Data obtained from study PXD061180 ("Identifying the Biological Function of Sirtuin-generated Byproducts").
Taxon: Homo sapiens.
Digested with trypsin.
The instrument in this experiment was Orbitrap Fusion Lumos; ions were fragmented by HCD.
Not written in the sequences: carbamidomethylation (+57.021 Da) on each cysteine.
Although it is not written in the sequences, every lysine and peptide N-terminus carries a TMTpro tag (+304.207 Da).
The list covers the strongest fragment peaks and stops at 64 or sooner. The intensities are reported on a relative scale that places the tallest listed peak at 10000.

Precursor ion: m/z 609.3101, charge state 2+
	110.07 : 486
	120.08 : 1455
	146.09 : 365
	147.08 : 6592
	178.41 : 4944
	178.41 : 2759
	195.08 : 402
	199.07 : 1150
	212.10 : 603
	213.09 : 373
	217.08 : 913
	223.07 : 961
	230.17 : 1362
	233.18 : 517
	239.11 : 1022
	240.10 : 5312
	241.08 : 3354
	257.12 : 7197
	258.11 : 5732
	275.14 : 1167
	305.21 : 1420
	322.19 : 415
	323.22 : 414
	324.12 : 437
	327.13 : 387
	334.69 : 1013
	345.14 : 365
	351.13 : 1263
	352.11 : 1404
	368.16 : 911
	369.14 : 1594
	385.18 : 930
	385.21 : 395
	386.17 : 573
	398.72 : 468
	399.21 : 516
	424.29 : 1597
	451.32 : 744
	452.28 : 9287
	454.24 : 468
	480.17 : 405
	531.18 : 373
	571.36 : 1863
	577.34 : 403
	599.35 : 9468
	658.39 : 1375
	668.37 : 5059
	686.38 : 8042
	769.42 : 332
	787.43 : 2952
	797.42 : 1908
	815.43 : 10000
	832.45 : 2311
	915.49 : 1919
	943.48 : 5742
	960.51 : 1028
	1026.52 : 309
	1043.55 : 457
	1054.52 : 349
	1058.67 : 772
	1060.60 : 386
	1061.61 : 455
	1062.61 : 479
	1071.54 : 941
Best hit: FFSEQQQ (prob. 99%)
PTMs: only the fixed ones; Molecular formula: C49[13C]7H81N11[15N]2O17; Calculated mass: 1216.6049 Da; Share of listed intensity explained: 69%; Bonds covered: 6 of 6; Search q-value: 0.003; Species: Homo sapiens; Peptide ends: one end was not made by the enzyme
Identified fragments: 120.08: Imm-F, 147.08: y1, 199.07: internal SE-H2O, 217.08: internal SE, 257.12: y2-H2O, 258.11: y2-NH3, 275.14: y2, 305.21: intact tag, 327.13: internal SEQ-H2O, 345.14: internal SEQ, 385.18: y3-H2O, 386.17: y3-NH3, 424.29: a1, 452.28: b1, 571.36: a2, 599.35: b2, 658.39: a3, 668.37: b3-H2O, 686.38: b3, 787.43: a4, 797.42: b4-H2O, 815.43: b4, 915.49: a5, 943.48: b5, 1043.55: a6, 1054.52: b6-NH3, 1071.54: b6